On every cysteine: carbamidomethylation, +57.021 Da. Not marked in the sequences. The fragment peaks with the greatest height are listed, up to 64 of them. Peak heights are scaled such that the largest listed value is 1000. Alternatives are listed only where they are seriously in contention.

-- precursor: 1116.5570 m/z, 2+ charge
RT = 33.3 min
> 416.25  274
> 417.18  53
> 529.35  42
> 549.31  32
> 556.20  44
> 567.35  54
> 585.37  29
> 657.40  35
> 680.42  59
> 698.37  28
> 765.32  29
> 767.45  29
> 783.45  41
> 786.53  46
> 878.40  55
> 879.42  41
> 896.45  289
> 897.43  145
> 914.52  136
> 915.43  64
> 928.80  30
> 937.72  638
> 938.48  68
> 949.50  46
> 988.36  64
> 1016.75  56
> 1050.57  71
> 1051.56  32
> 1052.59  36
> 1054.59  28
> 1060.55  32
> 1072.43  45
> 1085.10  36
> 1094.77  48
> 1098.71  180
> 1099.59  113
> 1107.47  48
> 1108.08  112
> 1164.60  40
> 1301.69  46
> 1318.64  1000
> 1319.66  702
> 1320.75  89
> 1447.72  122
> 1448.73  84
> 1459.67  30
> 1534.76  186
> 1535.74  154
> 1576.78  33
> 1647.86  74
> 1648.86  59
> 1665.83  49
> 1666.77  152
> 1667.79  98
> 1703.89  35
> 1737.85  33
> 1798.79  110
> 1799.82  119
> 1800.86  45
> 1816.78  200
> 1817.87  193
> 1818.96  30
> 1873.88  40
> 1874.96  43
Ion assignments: y4 416.25, y5 +I 529.35, y6 +Q 657.40, y7 +E 786.53, y8 +Y 949.50, y12 1318.64, y13 +E 1447.72, y14 +S 1534.76, y15 +L 1647.86, y17 +PE 1873.88, y17^2+ 937.72, y19^2+ +GT 1016.75, b6 585.37, b7 +L 698.37, b9 +SE 914.52, b16 1703.89, b17 +I 1816.78, y12-NH3 1301.69, b6-H2O 567.35, b7-H2O 680.42, b8-H2O 767.45, b9-H2O 896.45, b17-H2O 1798.79, prec-H2O^2+ 1107.47, y4 iso1 417.18, b9-H2O iso1 897.43, b9 iso1 915.43, y12 iso1 1319.66, y13 iso1 1448.73, y14 iso1 1535.74, y15 iso1 1648.86, b17 iso1 1817.87, y17 iso1 1874.96
Peptide call: ISGTPELSEPGNTYEQIPATK
Estimated probability: 99%
Elemental formula: C97H154N24O36 | Calculated mass: 2231.0958 Da | Error: +1.7 ppm | Bonds covered: 11 of 20 | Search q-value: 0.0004 | Order not fixed by the main ion series: I1-S2, G3-T4, P5-E6, P10-T13, P18-K21

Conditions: Conditions of this sample: run type: standard; material: synthetic tryptic peptide pool. How were the spectra acquired? On Orbitrap Fusion ETD, using CID. Fragment tolerance: 0.5 m/z. Material: synthetic peptides.